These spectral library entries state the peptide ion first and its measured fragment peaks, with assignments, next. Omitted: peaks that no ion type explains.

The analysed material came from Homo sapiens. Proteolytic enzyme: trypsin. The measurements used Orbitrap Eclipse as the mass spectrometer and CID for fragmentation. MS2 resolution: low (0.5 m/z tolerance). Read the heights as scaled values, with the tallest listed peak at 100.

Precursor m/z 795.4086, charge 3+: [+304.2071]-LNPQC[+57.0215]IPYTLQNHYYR
379.4 = 11 "b4^2";
418.4 = 8 "b1";
459.5 = 39 "b5^2";
501.3 = 8 "y3";
532.4 = 56 "b2";
533.5 = 12 "b2+i";
548.0 = 7 "y8^2";
678.2 = 100 "y10^2";
752.4 = 10 "y5";
757.6 = 15 "b4";
758.5 = 8 "b4+i";
880.5 = 12 "y6";
881.4 = 8 "y6+i";
917.6 = 21 "b5";
918.6 = 13 "b5+i";
927.4 = 7 "y14^2";
943.0 = 9 "b13^2";
993.5 = 8 "y7";
1030.7 = 45 "b6";
1031.6 = 35 "b6+i";
1094.6 = 9 "y8";
1354.7 = 63 "y10"
How sure: confident, 99%